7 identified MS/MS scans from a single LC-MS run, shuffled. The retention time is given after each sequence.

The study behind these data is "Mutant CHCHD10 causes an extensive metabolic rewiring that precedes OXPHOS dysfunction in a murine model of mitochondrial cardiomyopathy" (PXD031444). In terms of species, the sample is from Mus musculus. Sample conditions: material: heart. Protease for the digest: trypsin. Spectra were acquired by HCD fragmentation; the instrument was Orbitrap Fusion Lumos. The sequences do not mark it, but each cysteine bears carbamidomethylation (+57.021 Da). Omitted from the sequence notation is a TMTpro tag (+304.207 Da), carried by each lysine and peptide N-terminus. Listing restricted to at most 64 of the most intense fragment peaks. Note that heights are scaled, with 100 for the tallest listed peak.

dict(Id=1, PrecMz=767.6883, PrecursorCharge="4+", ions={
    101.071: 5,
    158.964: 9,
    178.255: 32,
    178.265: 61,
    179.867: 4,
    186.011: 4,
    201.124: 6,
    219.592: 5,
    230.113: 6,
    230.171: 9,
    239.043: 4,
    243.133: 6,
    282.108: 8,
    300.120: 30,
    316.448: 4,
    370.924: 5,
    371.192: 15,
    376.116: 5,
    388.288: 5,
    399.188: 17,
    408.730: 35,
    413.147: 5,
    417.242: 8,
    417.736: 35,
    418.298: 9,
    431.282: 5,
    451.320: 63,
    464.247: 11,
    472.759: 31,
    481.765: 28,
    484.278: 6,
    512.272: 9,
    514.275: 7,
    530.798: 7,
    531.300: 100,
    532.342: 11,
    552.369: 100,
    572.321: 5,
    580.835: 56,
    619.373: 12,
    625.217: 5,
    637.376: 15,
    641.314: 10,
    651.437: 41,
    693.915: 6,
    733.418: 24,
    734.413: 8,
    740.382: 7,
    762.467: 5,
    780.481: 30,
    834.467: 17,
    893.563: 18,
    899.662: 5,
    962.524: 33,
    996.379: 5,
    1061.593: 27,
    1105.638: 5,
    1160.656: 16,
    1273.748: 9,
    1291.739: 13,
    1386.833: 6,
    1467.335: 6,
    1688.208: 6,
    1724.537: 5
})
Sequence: LNSNTQVVLLSATMPSDVLEVTK
Match probability: 0.99
Identified fragments:
- 451.320: y1
- 552.369: y2
- 651.437: y3
- 780.481: y4
- 893.563: y5
- 1291.739: y9
- 418.298: b1
- 532.342: b2
- 619.373: b3
- 733.418: b4
- 834.467: b5
- 962.524: b6
- 1061.593: b7
- 1160.656: b8
- 1273.748: b9
- 1386.833: b10
- 762.467: y4-H2O
- 637.376: y9-H2O²⁺
- 201.124: internal LS
- 230.113: internal TQ
- 243.133: internal LE
- 282.108: internal PSD-H2O
- 300.120: internal PSD
- 399.188: internal PSDV
- 512.272: internal PSDVL
- 641.314: internal PSDVLE
- 101.071: immonium Q
Elution time: 105.0 minutes

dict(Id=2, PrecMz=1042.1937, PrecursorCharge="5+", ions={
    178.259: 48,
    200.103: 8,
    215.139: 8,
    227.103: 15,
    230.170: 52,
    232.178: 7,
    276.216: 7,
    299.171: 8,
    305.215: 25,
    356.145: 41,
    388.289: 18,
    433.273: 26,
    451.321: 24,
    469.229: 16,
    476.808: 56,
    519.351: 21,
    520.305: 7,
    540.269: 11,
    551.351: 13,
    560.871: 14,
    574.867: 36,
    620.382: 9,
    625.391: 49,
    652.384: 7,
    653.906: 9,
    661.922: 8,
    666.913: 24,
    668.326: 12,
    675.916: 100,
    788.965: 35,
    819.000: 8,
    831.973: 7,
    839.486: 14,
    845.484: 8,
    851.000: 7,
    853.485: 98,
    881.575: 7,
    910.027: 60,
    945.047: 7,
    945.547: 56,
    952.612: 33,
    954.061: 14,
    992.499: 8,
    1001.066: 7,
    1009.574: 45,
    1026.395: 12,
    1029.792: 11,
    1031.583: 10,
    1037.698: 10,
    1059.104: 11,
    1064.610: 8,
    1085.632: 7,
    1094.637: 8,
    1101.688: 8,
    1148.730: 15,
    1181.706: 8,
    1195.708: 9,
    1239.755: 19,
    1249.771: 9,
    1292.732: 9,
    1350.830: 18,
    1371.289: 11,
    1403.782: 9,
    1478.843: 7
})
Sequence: QSKPVTTPEEIAQVATISANGDKDIGNIISDAM[Oxidation]KK
Match probability: 0.99
Identified fragments:
- 451.321: y1
- 1101.688: y4
- 551.351: y4²⁺
- 652.384: y6²⁺
- 851.000: y10²⁺
- 433.273: b1
- 520.305: b2
- 952.612: b3
- 476.808: b3²⁺
- 1148.730: b5
- 574.867: b5²⁺
- 1249.771: b6
- 625.391: b6²⁺
- 1350.830: b7
- 675.916: b7²⁺
- 788.965: b9²⁺
- 853.485: b10²⁺
- 910.027: b11²⁺
- 945.547: b12²⁺
- 1009.574: b13²⁺
- 1059.104: b14²⁺
- 1094.637: b15²⁺
- 1037.698: y4-CH4SO
- 519.351: y4-CH4SO²⁺
- 1239.755: y6-CH4SO
- 620.382: y6-CH4SO²⁺
- 819.000: y10-CH4SO²⁺
- 666.913: b7-H2O²⁺
- 1001.066: b13-NH3²⁺
- 1085.632: b15-H2O²⁺
- 200.103: internal AQ
- 215.139: internal TI
- 227.103: internal PE
- 299.171: internal AQV
- 356.145: internal PEE
- 469.229: internal PEEI
- 540.269: internal PEEIA
- 668.326: internal PEEIAQ
- 305.215: intact tag
Elution time: 92.3 minutes

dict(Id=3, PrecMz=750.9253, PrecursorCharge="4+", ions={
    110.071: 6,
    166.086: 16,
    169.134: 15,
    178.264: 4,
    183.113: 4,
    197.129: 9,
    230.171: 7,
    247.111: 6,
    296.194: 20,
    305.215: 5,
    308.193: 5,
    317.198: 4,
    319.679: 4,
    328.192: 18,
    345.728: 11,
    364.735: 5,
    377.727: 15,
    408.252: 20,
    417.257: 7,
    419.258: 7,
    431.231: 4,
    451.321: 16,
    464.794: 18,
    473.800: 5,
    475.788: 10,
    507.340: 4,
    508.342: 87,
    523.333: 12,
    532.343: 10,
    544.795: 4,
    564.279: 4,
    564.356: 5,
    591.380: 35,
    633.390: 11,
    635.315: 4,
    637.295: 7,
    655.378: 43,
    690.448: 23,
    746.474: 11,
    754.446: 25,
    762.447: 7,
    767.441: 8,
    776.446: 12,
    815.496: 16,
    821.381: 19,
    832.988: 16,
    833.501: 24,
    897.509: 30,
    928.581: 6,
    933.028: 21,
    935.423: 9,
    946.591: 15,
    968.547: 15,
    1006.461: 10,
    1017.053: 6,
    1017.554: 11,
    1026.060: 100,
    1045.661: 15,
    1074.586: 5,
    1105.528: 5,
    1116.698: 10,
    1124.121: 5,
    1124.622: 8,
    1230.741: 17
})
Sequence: NITLSLVANPSHLEAADPVVM[Oxidation]GK
Match probability: 0.99
Identified fragments:
- 451.321: y1
- 508.342: y2
- 655.378: y3
- 328.192: y3²⁺
- 754.446: y4
- 377.727: y4²⁺
- 475.788: y6²⁺
- 419.258: b1
- 532.343: b2
- 633.390: b3
- 746.474: b4
- 833.501: b5
- 946.591: b6
- 1045.661: b7
- 1116.698: b8
- 1230.741: b9
- 776.446: b12²⁺
- 832.988: b13²⁺
- 897.509: b14²⁺
- 933.028: b15²⁺
- 968.547: b16²⁺
- 1026.060: b17²⁺
- 1074.586: b18²⁺
- 1124.121: b19²⁺
- 591.380: y3-CH4SO
- 296.194: y3-CH4SO²⁺
- 319.679: y3-NH3²⁺
- 690.448: y4-CH4SO
- 345.728: y4-CH4SO²⁺
- 815.496: b5-H2O
- 928.581: b6-H2O
- 767.441: b12-H2O²⁺
- 1017.053: b17-H2O²⁺
- 1017.554: b17-NH3²⁺
- 169.134: internal PV-CO
- 197.129: internal PV
- 247.111: internal VM[Oxidation]
- 564.279: internal PSHLE
- 635.315: internal PSHLEA
- 110.071: immonium H
- 305.215: intact tag
- 1124.622: b19²⁺ M+1
Elution time: 79.9 minutes

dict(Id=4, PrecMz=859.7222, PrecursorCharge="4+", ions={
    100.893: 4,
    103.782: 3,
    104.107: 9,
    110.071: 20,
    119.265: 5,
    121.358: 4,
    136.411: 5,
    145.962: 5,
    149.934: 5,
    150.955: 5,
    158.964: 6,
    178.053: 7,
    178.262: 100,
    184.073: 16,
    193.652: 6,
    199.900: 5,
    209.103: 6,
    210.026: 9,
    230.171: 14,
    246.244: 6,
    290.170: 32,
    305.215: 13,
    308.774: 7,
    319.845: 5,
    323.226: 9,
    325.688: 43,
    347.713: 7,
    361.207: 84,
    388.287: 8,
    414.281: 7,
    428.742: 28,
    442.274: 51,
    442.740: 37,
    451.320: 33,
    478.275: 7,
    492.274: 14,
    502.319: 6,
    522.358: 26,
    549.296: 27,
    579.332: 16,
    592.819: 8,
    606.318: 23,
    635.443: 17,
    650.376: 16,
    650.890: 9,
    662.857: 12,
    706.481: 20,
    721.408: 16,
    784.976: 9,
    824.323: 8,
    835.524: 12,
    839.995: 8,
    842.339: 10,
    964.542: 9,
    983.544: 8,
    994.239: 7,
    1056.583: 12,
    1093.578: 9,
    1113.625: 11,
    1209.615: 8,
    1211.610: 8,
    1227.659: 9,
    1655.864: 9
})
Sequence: HHAAYVNNLNATEEKYHEALAK
Match probability: 0.99
Identified fragments:
- 451.320: y1
- 522.358: y2
- 635.443: y3
- 706.481: y4
- 835.524: y5
- 1056.583: y13²⁺
- 442.274: b1
- 579.332: b2
- 290.170: b2²⁺
- 650.376: b3
- 325.688: b3²⁺
- 721.408: b4
- 361.207: b4²⁺
- 442.740: b5²⁺
- 983.544: b6
- 492.274: b6²⁺
- 549.296: b7²⁺
- 606.318: b8²⁺
- 662.857: b9²⁺
- 839.995: y9-H2O²⁺
- 414.281: a1
- 209.103: internal HA
- 110.071: immonium H
- 305.215: intact tag
Elution time: 47.7 minutes

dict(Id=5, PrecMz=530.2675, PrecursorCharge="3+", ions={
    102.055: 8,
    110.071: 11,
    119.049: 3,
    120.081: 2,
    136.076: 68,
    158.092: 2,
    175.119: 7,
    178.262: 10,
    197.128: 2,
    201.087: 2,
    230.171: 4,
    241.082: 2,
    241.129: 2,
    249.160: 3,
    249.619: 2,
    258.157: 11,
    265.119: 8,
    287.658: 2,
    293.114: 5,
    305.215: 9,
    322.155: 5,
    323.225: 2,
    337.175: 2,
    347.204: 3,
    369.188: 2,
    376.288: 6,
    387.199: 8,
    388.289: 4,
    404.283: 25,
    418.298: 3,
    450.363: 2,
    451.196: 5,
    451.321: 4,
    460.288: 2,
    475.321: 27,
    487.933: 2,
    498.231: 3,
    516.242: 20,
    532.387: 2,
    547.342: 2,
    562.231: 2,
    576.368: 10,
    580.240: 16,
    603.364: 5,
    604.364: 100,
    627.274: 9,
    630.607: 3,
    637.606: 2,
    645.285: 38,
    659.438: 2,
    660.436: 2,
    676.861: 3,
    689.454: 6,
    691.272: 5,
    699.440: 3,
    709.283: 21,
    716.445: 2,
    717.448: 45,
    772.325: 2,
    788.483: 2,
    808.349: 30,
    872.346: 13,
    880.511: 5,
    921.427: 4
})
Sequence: VAELYEEEM[Oxidation]R
Match probability: 0.99
Identified fragments:
- 175.119: y1
- 322.155: y2
- 451.196: y3
- 580.240: y4
- 709.283: y5
- 872.346: y6
- 404.283: b1
- 475.321: b2
- 604.364: b3
- 717.448: b4
- 880.511: b5
- 158.092: y1-NH3
- 258.157: y2-CH4SO
- 387.199: y3-CH4SO
- 516.242: y4-CH4SO
- 562.231: y4-H2O
- 645.285: y5-CH4SO
- 691.272: y5-H2O
- 808.349: y6-CH4SO
- 921.427: y7-CH4SO
- 699.440: b4-H2O
- 376.288: a1
- 576.368: a3
- 689.454: a4
- 201.087: internal AE
- 265.119: internal YE-CO
- 293.114: internal YE
- 102.055: immonium E
- 136.076: immonium Y
- 305.215: intact tag
Elution time: 49.2 minutes

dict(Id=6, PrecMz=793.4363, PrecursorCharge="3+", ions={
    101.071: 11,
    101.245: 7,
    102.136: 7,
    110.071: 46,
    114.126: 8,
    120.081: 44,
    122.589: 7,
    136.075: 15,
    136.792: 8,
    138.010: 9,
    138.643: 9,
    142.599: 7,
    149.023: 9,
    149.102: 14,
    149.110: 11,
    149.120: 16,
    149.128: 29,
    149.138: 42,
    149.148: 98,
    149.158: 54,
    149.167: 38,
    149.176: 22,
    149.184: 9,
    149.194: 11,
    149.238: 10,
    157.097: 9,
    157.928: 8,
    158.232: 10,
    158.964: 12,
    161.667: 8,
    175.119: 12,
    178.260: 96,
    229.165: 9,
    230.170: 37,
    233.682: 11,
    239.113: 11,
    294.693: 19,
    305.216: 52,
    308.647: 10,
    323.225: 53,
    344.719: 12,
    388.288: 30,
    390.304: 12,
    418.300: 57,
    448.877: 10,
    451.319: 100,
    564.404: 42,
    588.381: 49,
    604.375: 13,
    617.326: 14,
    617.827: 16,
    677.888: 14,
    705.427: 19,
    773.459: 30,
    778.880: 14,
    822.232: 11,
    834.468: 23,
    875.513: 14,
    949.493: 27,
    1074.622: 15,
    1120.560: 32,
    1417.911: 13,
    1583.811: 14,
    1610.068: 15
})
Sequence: IWTEDGNLASTLGQHK
Match probability: 0.99
Identified fragments:
- 451.319: y1
- 588.381: y2
- 294.693: y2²⁺
- 773.459: y4
- 1074.622: y7
- 418.300: b1
- 604.375: b2
- 705.427: b3
- 834.468: b4
- 949.493: b5
- 1120.560: b7
- 677.888: y10-H2O²⁺
- 390.304: a1
- 101.071: immonium Q
- 110.071: immonium H
- 305.216: intact tag
Elution time: 69.8 minutes

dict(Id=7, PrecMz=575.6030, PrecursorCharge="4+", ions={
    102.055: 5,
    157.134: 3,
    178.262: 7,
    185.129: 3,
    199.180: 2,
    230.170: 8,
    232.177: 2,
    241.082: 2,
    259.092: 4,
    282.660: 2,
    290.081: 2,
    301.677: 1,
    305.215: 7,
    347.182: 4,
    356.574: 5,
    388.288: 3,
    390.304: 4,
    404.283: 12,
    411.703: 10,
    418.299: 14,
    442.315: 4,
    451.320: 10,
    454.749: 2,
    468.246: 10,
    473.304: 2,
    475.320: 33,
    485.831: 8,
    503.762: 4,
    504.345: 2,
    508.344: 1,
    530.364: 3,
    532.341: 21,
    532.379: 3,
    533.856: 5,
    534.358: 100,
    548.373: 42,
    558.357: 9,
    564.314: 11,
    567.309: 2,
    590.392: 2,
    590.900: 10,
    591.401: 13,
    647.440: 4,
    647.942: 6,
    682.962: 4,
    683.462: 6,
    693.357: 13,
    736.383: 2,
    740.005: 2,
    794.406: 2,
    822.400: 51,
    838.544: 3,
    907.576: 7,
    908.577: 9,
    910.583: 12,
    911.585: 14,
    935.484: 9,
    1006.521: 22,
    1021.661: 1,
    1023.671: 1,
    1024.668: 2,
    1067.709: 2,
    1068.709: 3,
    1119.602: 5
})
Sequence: VCEEIAIIPSKK
Match probability: 0.99
Identified fragments:
- 451.320: y1
- 442.315: y2²⁺
- 485.831: y3²⁺
- 1067.709: y4
- 534.358: y4²⁺
- 356.574: y4³⁺
- 590.900: y5²⁺
- 647.440: y6²⁺
- 682.962: y7²⁺
- 404.283: b1
- 564.314: b2
- 693.357: b3
- 822.400: b4
- 935.484: b5
- 1006.521: b6
- 1119.602: b7
- 794.406: a4
- 157.134: internal IA-CO
- 185.129: internal IA
- 241.082: internal EE-H2O
- 259.092: internal EE
- 290.081: internal CE
- 102.055: immonium E
- 305.215: intact tag
- 591.401: y5²⁺ M+1
- 647.942: y6²⁺ M+1
- 683.462: y7²⁺ M+1
- 1068.709: y4 M+1
Elution time: 65.3 minutes